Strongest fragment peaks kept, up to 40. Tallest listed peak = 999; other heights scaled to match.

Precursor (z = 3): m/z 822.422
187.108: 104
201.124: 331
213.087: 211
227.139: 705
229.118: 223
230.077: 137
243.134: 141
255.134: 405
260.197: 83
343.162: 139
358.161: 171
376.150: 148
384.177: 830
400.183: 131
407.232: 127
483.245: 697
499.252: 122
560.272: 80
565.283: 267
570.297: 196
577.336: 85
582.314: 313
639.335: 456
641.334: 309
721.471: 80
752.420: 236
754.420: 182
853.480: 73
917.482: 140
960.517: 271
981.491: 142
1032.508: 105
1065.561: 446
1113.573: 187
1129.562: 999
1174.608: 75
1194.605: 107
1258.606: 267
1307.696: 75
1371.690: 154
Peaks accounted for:
- y2 +LK, 260.197
- y3 +M[Oxidation], 407.232
- y4 +Y, 570.297
- y5 +A, 641.334
- y6 +L, 754.420
- y7 +Y, 917.482
- y8 +D, 1032.508
- y9 +P, 1129.562
- y9^2, 565.283
- y10 +E, 1258.606
- y11 +L, 1371.690
- b2 +[Delta:H(2)C(2)]-DI, 255.134
- b3 +E, 384.177
- b4 +V, 483.245
- b5 +V, 582.314
- b6 +G, 639.335
- b7 +I, 752.420
- b9 +ND, 981.491
- y5-CH4SO, 577.336
- y7-CH4SO, 853.480
- y9-CH4SO, 1065.561
- y10-CH4SO, 1194.605
- y11-CH4SO, 1307.696
- a2, 227.139
- internal EV-CO, 201.124
- internal PD, 213.087
- internal EV, 229.118
- internal ND, 230.077
- internal IE, 243.134
- internal IND, 343.162
- internal PDY, 376.150
- internal GIND, 400.183
- internal PDYLA, 560.272
Putative peptide: [Delta:H(2)C(2)]-DIEVVGINDLLEPDYLAYM[Oxidation]LK (confidence 90%)
Mods: an acetaldehyde adduct on the N-terminus and oxidation on M19
Theoretical neutral mass: 2464.2447 Da
Intensity explained: 90%
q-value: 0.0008
From protein: Glyceraldehyde-3-phosphate dehydrogenase (gapA, Q0K700)
Position in protein: 27-47
Organism: Cupriavidus necator
Precursor neutral mass: 2464.244 Da

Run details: This sample is of Cupriavidus necator H16 origin. Experimental condition: strain: H16 (DSM 428); genome: GCA_000009285.2; material: whole cells; setting: chemostat steady state; medium: minimal medium, ammonium limitation (fructose carbon source); dilution rate: 0.25 per hour. Protein digestion was performed with trypsin. The instrument was Q Exactive HF, and the fragmentation method was HCD.